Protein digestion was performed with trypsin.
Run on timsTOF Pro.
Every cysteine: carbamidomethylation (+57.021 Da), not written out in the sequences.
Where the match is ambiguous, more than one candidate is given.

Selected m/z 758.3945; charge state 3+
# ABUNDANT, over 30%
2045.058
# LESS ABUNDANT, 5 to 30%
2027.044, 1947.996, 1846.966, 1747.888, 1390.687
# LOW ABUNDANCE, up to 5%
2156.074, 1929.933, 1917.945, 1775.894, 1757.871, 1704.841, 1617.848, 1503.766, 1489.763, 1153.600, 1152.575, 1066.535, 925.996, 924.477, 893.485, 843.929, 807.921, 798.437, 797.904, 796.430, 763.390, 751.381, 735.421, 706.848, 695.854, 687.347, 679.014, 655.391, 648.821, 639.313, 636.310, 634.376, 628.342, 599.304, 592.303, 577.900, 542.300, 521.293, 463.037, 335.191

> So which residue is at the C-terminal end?
K = lysine.

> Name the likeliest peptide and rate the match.
VEPTVMILTHSSDQTLSVSTK 0.99

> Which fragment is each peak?
335.191,y3
521.293,y5
542.300,internal PTVMI
634.376,y6
636.310,y12-H2O^2
639.313,b6-H2O
695.854,y13^2
735.421,y7
1152.575,y11
1390.687,y13
1503.766,y14
1747.888,y16
1846.966,y17
1947.996,y18
2027.044,y19-H2O
2045.058,y19
2156.074,y20-H2O

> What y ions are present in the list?
y3, y5, y6, y7, y11, y13, y14, y16, y17, y18 and y19.